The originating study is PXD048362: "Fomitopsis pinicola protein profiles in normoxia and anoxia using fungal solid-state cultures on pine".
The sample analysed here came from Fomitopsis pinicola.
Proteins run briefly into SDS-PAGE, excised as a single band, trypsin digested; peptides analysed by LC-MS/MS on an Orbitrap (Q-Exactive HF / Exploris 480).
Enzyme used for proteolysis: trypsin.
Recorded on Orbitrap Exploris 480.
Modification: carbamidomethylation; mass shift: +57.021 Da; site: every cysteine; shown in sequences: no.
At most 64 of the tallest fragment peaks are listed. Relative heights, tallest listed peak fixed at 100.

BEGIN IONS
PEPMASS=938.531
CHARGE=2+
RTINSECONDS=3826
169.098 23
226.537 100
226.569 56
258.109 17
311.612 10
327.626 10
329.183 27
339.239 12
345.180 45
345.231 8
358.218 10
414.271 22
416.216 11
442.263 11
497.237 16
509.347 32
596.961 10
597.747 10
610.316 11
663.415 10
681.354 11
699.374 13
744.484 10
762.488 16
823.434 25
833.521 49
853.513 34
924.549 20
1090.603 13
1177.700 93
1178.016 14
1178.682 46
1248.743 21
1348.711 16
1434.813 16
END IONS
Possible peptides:
1. IASGIGEAPGVAPLKVAPASA	0.90
Modifications: none
Molecular formula: C84H142N22O26
Explained intensity: 47%
Backbone bonds with an ion: 8 of 20
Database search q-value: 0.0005
Protein: Catalase (FOMPIDRAFT_1147363, S8E811)
Location: 482-502
Precursor neutral mass: 1875.047 Da
Order taken from the database: I1-G4, G6-E7, P9-V11, P13-V16, P18-A21
Marked peaks: GEA internal 258.109; b4 329.183; PLK internal 339.239; y4 345.180; a5 414.271; y5 416.216; b5 442.263; PLKVA internal 509.347; b7-H2O 610.316; b8-H2O 681.354; b8 699.374; y9 853.513; y10 924.549; y13 1177.700; y14 1248.743; y16 1434.813